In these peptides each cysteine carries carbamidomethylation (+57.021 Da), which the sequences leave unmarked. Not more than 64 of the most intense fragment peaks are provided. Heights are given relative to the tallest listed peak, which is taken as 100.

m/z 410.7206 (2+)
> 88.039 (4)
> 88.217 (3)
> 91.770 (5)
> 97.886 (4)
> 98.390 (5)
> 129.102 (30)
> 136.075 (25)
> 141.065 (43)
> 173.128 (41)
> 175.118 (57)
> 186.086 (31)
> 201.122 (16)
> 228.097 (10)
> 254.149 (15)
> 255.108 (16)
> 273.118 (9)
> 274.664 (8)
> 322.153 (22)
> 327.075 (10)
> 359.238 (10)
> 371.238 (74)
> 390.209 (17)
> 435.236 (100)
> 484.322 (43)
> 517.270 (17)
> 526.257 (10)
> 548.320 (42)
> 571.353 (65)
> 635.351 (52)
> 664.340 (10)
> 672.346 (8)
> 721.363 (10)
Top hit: GGASILM[+15.9949]R
Est. probability: 99%
Modifications: oxidation on M7
Theoretical neutral mass: 819.4273 Da
Error: -0.8 ppm
Intensity explained: 71%
Cleavages seen: 5 of 7
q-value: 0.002
Precursor neutral mass: 819.427 Da
Residues the ladder does not order: G1-A3
Annotation:
| m/z | ion |
|---|---|
| 175.12 | y1 |
| 322.15 | y2 |
| 435.24 | y3 |
| 548.32 | y4 |
| 274.66 | y4²⁺ |
| 635.35 | y5 |
| 186.09 | b3 |
| 273.12 | b4 |
| 371.24 | y3-CH4SO |
| 484.32 | y4-CH4SO |
| 571.35 | y5-CH4SO |
| 255.11 | b4-H2O |
| 173.13 | int. SI-CO |
| 201.12 | int. SI |

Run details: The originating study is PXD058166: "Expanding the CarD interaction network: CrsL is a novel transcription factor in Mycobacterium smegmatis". Source organism: Mycolicibacterium smegmatis. The sample: material: cells; genotype: ApeB-FLAG; treatment: anhydrotetracycline induction; dose: 10 ng/mL anhydrotetracycline; time: stationary phase (24 h); medium: Middlebrook 7H9 with 0.2% glycerol and 0.05% Tween 80; extract: anti-FLAG immunoprecipitation eluate. Digestion of the proteins employed trypsin. The instrument was Orbitrap Fusion Lumos, and the fragmentation method was HCD.